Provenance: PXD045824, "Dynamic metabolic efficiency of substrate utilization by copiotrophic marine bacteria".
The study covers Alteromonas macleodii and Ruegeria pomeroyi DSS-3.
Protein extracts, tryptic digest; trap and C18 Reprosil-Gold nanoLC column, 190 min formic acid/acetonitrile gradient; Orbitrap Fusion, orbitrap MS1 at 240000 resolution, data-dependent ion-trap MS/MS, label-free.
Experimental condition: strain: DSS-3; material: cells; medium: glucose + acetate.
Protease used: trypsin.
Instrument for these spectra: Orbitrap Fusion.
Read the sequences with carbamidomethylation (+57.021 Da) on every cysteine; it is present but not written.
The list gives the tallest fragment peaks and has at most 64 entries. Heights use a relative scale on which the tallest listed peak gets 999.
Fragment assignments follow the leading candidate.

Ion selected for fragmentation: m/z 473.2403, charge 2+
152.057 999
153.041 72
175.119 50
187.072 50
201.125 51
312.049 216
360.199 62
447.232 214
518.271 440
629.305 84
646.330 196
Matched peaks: 175.119 (y1 +R), 360.199 (y3 +GQ), 447.232 (y4 +S), 518.271 (y5 +A), 646.330 (y6 +Q), 187.072 (b2 +AD), 629.305 (y6-NH3)
Interpretation: ADLQASGQR, 0.99
Modified residues: none; Calculated monoisotopic mass: 944.4676 Da; Precursor error: -1.6 ppm; Matched intensity: 45%; Bonds covered: 6 of 8; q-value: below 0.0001; Protein match: DNA-binding protein, putative (SPO1265, Q5LTZ5); Location: 106-114; Protein's organism: Ruegeria pomeroyi; Measured neutral mass: 944.466 Da